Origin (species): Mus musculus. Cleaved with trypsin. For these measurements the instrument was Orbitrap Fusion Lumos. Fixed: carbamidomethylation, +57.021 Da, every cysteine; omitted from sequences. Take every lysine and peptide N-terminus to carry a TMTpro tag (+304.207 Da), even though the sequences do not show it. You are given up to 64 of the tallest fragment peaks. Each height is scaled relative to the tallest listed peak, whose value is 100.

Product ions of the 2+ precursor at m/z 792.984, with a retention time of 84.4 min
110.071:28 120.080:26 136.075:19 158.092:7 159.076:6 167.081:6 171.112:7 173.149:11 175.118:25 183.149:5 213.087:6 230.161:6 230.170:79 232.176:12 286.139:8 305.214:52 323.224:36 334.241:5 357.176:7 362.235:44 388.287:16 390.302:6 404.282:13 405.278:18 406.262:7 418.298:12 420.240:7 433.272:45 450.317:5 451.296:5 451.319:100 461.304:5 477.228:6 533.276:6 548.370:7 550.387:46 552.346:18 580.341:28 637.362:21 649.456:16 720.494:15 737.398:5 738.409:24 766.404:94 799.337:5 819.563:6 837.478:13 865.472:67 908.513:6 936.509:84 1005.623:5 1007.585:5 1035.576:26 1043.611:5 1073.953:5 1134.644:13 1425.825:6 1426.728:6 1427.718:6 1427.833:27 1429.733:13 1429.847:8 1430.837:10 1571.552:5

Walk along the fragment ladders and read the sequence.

Precursor m/z 792.984, charge 2+, neutral mass 1583.953 Da.

Here is the y series, read from the C-terminus and starting from water plus a proton (19.018):
y1 451.319: +432.301 = K(+304.21)
y2 550.387: +99.068 = V
y3 649.456: +99.069 = V
y4 720.494: +71.038 = A
y5 819.563: +99.069 = V
y? 1005.623: +186.060 = possibly W, or A + D, or E + G (order not shown)
The whole peptide (MH+) lies 579.34 above the last y ion, matching possibly F + Q, after taking off the terminal +304.21 (order not shown)

b ladder, read from the N-terminal end, beginning with a proton (1.007):
b1 362.235: +361.228 = G with the terminal +304.21
b2 433.272: +71.037 = A
b3 580.341: +147.069 = F
b4 637.362: +57.021 = G
b5 766.404: +129.042 = E
b6 865.472: +99.068 = V
b7 936.509: +71.037 = A
b8 1035.576: +99.067 = V
b9 1134.644: +99.068 = V
What is left from the last b ion to MH+ less water: 432.31 = K(+304.21)

Matched peptide: GAFGEVAVVK. Calculated mass: 1583.953 Da.

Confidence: high
Ions assigned: imm. F = 120.080, internal VA = 171.112, internal GEV = 286.139, whole tag = 305.214, a1 = 334.241, internal GEVA = 357.176, b1 = 362.235, a2 = 405.278, b2 = 433.272, y1 = 451.319, y2 = 550.387, a3 = 552.346, b3 = 580.341, b4 = 637.362, y3 = 649.456, y4 = 720.494, a5 = 738.409, b5 = 766.404, y5 = 819.563, a6 = 837.478, b6 = 865.472, a7 = 908.513, b7 = 936.509, y7 = 1005.623, a8 = 1007.585, b8 = 1035.576, b9 = 1134.644